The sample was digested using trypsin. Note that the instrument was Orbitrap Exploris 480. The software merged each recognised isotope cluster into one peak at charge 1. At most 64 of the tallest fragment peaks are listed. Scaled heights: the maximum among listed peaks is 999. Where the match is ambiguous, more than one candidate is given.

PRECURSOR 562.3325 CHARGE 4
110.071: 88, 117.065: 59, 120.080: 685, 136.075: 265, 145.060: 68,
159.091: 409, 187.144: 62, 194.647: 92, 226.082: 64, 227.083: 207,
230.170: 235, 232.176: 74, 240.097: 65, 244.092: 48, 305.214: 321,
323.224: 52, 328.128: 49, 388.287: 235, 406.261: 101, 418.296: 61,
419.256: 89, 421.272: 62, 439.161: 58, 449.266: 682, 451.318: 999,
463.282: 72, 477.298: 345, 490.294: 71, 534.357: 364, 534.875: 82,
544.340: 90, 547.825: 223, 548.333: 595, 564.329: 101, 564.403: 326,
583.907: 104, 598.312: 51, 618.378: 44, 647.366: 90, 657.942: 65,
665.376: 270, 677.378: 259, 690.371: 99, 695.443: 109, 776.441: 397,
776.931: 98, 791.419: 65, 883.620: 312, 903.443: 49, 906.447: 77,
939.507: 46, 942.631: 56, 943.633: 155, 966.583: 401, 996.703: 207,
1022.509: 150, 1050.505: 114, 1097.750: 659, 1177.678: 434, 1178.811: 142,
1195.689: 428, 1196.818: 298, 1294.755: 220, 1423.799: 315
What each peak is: y1 = 451.318, b5-H2O = 1177.678, b5 = 1195.689, b3 = 966.583, y2 = 564.403, tag ion = 305.214, b7 = 1423.799, b4++ = 547.825, b6 = 1294.755, y3 = 695.443, b1 = 419.256
Potential peptides:
1) [TMTpro]-NDK[TMTpro]QTVEQMLK[TMTpro] (prob. 99%)
Formula: C79[13C]21H171N19[15N]6O29S | Theoretical neutral mass: 2245.2922 Da | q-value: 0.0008 | Order taken from the database: D2-K3